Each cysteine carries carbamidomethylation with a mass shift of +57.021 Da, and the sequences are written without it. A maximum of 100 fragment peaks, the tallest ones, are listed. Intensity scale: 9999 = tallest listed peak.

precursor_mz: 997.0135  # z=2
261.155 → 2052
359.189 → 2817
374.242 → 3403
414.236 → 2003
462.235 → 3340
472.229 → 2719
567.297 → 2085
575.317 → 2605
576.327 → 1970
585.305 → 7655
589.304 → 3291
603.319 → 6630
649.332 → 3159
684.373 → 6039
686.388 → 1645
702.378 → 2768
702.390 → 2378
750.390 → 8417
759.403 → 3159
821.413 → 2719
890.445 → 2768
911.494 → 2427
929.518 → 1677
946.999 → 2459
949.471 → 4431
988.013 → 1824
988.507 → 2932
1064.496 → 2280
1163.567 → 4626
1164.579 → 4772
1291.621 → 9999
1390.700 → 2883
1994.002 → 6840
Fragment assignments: y3 = 261.155 | y4 = 374.242 | y7 = 649.332 | y8 = 750.390 | y9 = 821.413 | y11 = 949.471 | y12 = 1064.496 | y13 = 1163.567 | y15 = 1291.621 | y16 = 1390.700 | b4 = 359.189 | b6 = 603.319 | b7 = 702.390 | b8 = 759.403 | b10 = 929.518 | b5-18 = 472.229 | b6-18 = 585.305 | b7-18 = 684.373 | b10-18 = 911.494 | a6 = 575.317 | precursor-18^2 = 988.013 | precursor-17^2 = 988.507 | y13 isotope = 1164.579
Peptide candidates:
1. TLSGMIVGAVDGAATGM[+15.9949]AIGGK (99%)
Mods: oxidation on M17
Formula: C83H145N23O29S2
Theoretical neutral mass: 1992.0020 Da
Intensity explained: 76%
Residues whose order the peaks leave open: T1-G4, M5-I6, G12-A13, G16-A18, G20-K22

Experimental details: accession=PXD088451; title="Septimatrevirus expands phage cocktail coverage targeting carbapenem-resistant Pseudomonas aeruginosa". Enzyme used for proteolysis: trypsin. Instrument: timsTOF HT.